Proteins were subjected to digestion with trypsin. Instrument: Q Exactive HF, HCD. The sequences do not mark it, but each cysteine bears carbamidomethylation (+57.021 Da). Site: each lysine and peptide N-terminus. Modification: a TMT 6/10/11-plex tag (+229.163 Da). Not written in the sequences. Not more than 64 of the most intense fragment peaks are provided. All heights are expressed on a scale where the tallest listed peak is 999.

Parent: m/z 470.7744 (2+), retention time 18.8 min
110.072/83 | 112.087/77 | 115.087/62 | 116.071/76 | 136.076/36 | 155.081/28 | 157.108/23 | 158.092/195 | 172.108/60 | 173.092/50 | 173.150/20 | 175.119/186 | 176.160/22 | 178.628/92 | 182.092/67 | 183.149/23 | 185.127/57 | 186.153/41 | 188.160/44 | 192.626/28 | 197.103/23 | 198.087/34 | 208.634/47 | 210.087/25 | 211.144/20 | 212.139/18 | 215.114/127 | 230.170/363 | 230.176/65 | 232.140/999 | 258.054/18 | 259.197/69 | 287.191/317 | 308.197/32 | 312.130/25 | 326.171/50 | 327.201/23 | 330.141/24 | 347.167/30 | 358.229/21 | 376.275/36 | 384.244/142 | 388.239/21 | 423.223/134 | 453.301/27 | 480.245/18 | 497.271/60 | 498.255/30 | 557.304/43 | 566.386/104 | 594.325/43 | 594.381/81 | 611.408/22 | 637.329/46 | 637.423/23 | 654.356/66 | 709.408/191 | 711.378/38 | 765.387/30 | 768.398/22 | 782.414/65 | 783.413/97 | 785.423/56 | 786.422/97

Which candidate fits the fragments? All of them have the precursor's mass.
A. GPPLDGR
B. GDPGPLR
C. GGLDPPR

Choice A (GPPLDGR). The number of matched b and y ions is 9 for A, 3 for B and 3 for C.

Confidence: 0.99
Annotation: imm(R-NH3) = 112.087, y_1-H2O = 157.108, y_1-NH3 = 158.092, y_1 = 175.119, internal PL-CO = 183.149, internal PL = 211.144, y_2-NH3 = 215.114, tag ion = 230.170, y_2 = 232.140, a_1 = 259.197, b_1 = 287.191, internal PPL = 308.197, internal PLD = 326.171, y_3-NH3 = 330.141, y_3 = 347.167, b_2 = 384.244, internal PPLD = 423.223, a_3 = 453.301, internal PPLDG = 480.245, y_5 = 557.304, a_4 = 566.386, b_4 = 594.381, y_6-NH3 = 637.329, y_6 = 654.356, b_5 = 709.408